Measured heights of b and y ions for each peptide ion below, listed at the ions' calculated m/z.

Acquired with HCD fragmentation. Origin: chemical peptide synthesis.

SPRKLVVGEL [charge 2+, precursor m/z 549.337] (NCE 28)
132.1019: 77 = y1
261.1445: 20 = y2
318.1660: 44 = y3
341.1932: 14 = b3
341.2239: 12 = b6^2+
390.7581: 44 = b7^2+
417.2344: 47 = y4
419.2689: 20 = b8^2+
469.2881: 20 = b4
483.7902: 46 = b9^2+
516.3028: 14 = y5
582.3722: 38 = b5
681.4406: 100 = b6
780.5090: 79 = b7
966.5731: 8 = b9

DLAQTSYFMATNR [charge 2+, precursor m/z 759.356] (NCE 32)
175.1190: 15 = y1
229.1183: 85 = b2
289.1619: 10 = y2
300.1554: 29 = b3
390.2096: 19 = y3
428.2140: 6 = b4
451.7131: 1 = y7^2+
461.2467: 34 = y4
529.2617: 7 = b5
592.2872: 43 = y5
616.2937: 1 = b6
739.3556: 59 = y6
902.4189: 49 = y7
989.4509: 85 = y8
1090.4987: 100 = y9
1218.5571: 26 = y10
1289.5942: 16 = y11

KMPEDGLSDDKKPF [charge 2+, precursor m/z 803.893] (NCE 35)
166.0863: 1 = y1
260.1427: 7 = b2
263.1390: 100 = y2
391.2340: 8 = y3
486.2381: 1 = b4
503.7638: 1 = y9^2+
519.3289: 4 = y4
561.2773: 1 = y10^2+
601.2650: 3 = b5
608.7794: 1 = b11^2+
625.7986: 1 = y11^2+
634.3559: 2 = y5
672.8268: 3 = b12^2+
674.3250: 17 = y12^2+
721.3532: 1 = b13^2+
739.8452: 2 = y13^2+
749.3828: 1 = y6
771.3705: 2 = b7
836.4149: 2 = y7
858.4026: 1 = b8
973.4295: 3 = b9
1006.5204: 2 = y9
1088.4564: 5 = b10
1121.5474: 2 = y10
1216.5514: 5 = b11
1250.5900: 1 = y11
1344.6464: 4 = b12
1347.6427: 4 = y12
1478.6832: 1 = y13

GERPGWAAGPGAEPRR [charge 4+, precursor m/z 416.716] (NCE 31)
175.1190: 30 = y1
187.0713: 6 = b2
214.6400: 22 = y3^2+
220.6162: 3 = b4^2+
249.1270: 1 = b5^2+
261.4804: 11 = y7^3+
280.4876: 4 = y8^3+
314.6799: 3 = y5^2+
331.2201: 9 = y2
342.1666: 4 = b6^2+
343.1906: 23 = y6^2+
377.6852: 17 = b7^2+
391.7170: 65 = y7^2+
413.2037: 3 = b8^2+
420.2278: 100 = y8^2+
428.2728: 15 = y3
440.2252: 9 = b4
441.7145: 3 = b9^2+
455.7463: 88 = y9^2+
491.2649: 36 = y10^2+
493.2639: 7 = y14^3+
497.2467: 20 = b5
497.2480: 20 = b15^3+
518.7516: 2 = b11^2+
554.2701: 2 = b12^2+
557.3154: 6 = y4
628.3525: 2 = y5
683.3260: 23 = b6
685.3740: 7 = y6
754.3631: 23 = b7

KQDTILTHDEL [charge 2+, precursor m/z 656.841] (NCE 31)
132.1019: 3 = y1
257.1608: 14 = b2
261.1445: 2 = y2
372.1878: 23 = b3
376.1714: 6 = y3
400.7292: 1 = b7^2+
469.2587: 14 = b8^2+
473.2354: 6 = b4
513.2303: 68 = y4
526.7722: 98 = b9^2+
586.3195: 19 = b5
591.2935: 100 = b10^2+
592.7933: 1 = y10^2+
614.2780: 62 = y5
699.4036: 26 = b6
727.3621: 39 = y6
800.4512: 29 = b7
840.4462: 13 = y7
937.5101: 13 = b8
941.4938: 19 = y8
1052.5371: 6 = b9
1056.5208: 43 = y9
1184.5793: 23 = y10

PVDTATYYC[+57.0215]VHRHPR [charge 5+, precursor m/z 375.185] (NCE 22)
175.1190: 5 = y1
197.1284: 8 = b2
272.1717: 6 = y2
283.1695: 3 = y4^2+
312.1554: 18 = b3
321.1681: 5 = y7^3+
351.6990: 8 = y5^2+
375.5225: 70 = y8^3+
401.2332: 12 = y6^2+
409.2306: 3 = y3
413.2031: 38 = b4
429.8770: 44 = y9^3+
463.5595: 25 = y10^3+
481.2485: 47 = y7^2+
484.2402: 10 = b5
562.7802: 100 = y8^2+
644.3118: 16 = y9^2+

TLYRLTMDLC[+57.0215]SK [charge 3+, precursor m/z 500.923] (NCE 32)
147.1128: 8 = y1
215.1390: 10 = b2
234.1448: 15 = y2
267.6554: 1 = b4^2+
324.1974: 1 = b5^2+
374.7213: 1 = b6^2+
394.1755: 13 = y3
507.2596: 15 = y4
534.3035: 5 = b4
554.2970: 1 = b9^2+
562.2836: 4 = y9^2+
622.2865: 12 = y5
643.8152: 100 = y10^2+
647.3875: 3 = b5
700.3572: 18 = y11^2+
748.4352: 4 = b6
753.3270: 6 = y6
854.3746: 2 = y7
879.4757: 1 = b7
967.4587: 3 = y8
994.5026: 1 = b8

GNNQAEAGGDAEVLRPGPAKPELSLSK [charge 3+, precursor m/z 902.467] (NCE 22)
286.1146: 7 = b3
414.1732: 14 = b4
485.2103: 18 = b5
612.3533: 7 = y12^2+
614.2529: 11 = b6
685.2900: 13 = b7
690.4039: 8 = y13^2+
796.4802: 6 = y15^2+
861.0015: 10 = y16^2+
954.0334: 7 = y18^2+
982.5442: 27 = y19^2+
1011.0549: 100 = y20^2+
1046.5735: 89 = y21^2+
1111.0947: 75 = y22^2+
1146.6133: 78 = y23^2+
1210.6426: 8 = y24^2+
1223.6995: 8 = y12

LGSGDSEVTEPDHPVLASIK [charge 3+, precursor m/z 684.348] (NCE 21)
147.1128: 19 = y1
258.1448: 23 = b3
430.1932: 19 = b5
517.2253: 8 = b6
538.8086: 35 = y10^2+
603.3299: 15 = y11^2+
646.2679: 8 = b7
653.8537: 52 = y12^2+
662.7862: 12 = b13^2+
703.3879: 48 = y13^2+
767.9092: 37 = y14^2+
811.4252: 56 = y15^2+
868.9387: 29 = y16^2+
897.4494: 49 = y17^2+
940.9655: 65 = y18^2+
969.4762: 100 = y19^2+

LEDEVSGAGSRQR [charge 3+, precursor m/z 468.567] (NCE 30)
175.1190: 6 = y1
243.1339: 13 = b2
303.1775: 1 = y2
358.1609: 2 = b3
366.1990: 2 = y7^2+
409.7150: 13 = y8^2+
459.2492: 22 = y9^2+
523.7705: 25 = y10^2+
581.2840: 100 = y11^2+
586.2719: 3 = b5
603.3322: 2 = y5
645.8053: 47 = y12^2+

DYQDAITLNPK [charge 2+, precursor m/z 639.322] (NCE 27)
147.1128: 3 = y1
244.1656: 34 = y2
279.0975: 28 = b2
343.2158: 1 = y6^2+
358.2085: 29 = y3
407.1561: 17 = b3
471.2926: 14 = y4
500.2771: 21 = y9^2+
522.1830: 14 = b4
572.3402: 84 = y5
581.8088: 2 = y10^2+
593.2202: 24 = b5
685.4243: 56 = y6
706.3043: 6 = b6
756.4614: 41 = y7
807.3519: 4 = b7
871.4883: 100 = y8
920.4360: 1 = b8
999.5469: 42 = y9
1034.4789: 1 = b9

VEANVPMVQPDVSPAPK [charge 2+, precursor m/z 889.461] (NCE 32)
147.1128: 1 = y1
229.1183: 20 = b2
244.1656: 11 = y2
300.1554: 10 = b3
315.2027: 1 = y3
412.2554: 13 = y4
414.1983: 36 = b4
499.2875: 13 = y5
513.2667: 21 = b5
598.3559: 10 = y6
610.3195: 1 = b6
633.3315: 10 = y12^2+
682.8658: 2 = y13^2+
713.3828: 1 = y7
741.3600: 1 = b7
810.4356: 37 = y8
840.4284: 1 = b8
938.4942: 7 = y9
968.4870: 1 = b9
1037.5626: 8 = y10
1168.6030: 4 = y11
1265.6559: 100 = y12
1364.7242: 3 = y13
1478.7672: 1 = y14
1549.8043: 1 = y15

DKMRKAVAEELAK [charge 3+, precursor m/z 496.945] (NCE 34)
147.1128: 100 = y1
218.1499: 30 = y2
244.1292: 8 = b2
330.1865: 4 = b5^2+
330.6818: 3 = y6^2+
331.2340: 11 = y3
365.7051: 17 = b6^2+
415.2393: 23 = b7^2+
415.7346: 10 = y8^2+
450.7578: 10 = b8^2+
460.2766: 12 = y4
479.7820: 2 = y9^2+
515.2791: 12 = b9^2+
531.2708: 3 = b4
557.8326: 6 = y10^2+
579.8004: 35 = b10^2+
589.3192: 15 = y5
623.3528: 49 = y11^2+
659.3657: 2 = b5
660.3563: 39 = y6
671.8610: 7 = b12^2+
730.4028: 13 = b6
759.4247: 10 = y7
829.4713: 4 = b7
830.4618: 5 = y8
1158.5936: 2 = b10

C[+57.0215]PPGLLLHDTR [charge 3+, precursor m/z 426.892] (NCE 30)
175.1190: 100 = y1
264.6299: 26 = y4^2+
276.1666: 43 = y2
391.1936: 23 = y3
434.2560: 5 = y7^2+
462.7667: 28 = y8^2+
511.2931: 65 = y9^2+
528.2525: 49 = y4
559.8195: 18 = y10^2+
641.3365: 38 = y5
754.4206: 28 = y6
867.5047: 7 = y7
924.5261: 16 = y8